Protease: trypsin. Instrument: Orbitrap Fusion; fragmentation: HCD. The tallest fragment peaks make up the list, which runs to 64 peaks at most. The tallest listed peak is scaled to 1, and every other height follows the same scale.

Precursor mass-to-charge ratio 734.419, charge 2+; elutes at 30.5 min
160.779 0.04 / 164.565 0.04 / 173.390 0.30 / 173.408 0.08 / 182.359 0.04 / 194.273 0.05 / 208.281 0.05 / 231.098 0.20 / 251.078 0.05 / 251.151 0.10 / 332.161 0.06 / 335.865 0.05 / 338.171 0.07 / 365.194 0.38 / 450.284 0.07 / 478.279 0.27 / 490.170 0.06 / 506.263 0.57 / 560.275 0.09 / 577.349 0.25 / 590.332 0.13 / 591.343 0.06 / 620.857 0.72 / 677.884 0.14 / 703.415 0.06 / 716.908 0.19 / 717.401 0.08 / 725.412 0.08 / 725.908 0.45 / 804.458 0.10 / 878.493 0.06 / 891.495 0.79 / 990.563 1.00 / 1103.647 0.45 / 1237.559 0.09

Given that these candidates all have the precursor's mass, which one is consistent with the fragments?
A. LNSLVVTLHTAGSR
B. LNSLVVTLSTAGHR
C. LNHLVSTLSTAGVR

C, peptide LNHLVSTLSTAGVR. How many b and y ions does each candidate match? 3 for A, 3 for B and 11 for C.

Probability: 99%
Fragment annotation: 590.332 = y6+, 703.415 = y7+, 804.458 = y8+, 891.495 = y9+, 990.563 = y10+, 1103.647 = y11+, 620.857 = y12++, 677.884 = y13++, 365.194 = b3+, 478.279 = b4+, 577.349 = b5+, 450.284 = a4+, 725.412 = prec-H2O++, 725.908 = prec-NH3++, 251.151 = int(HL)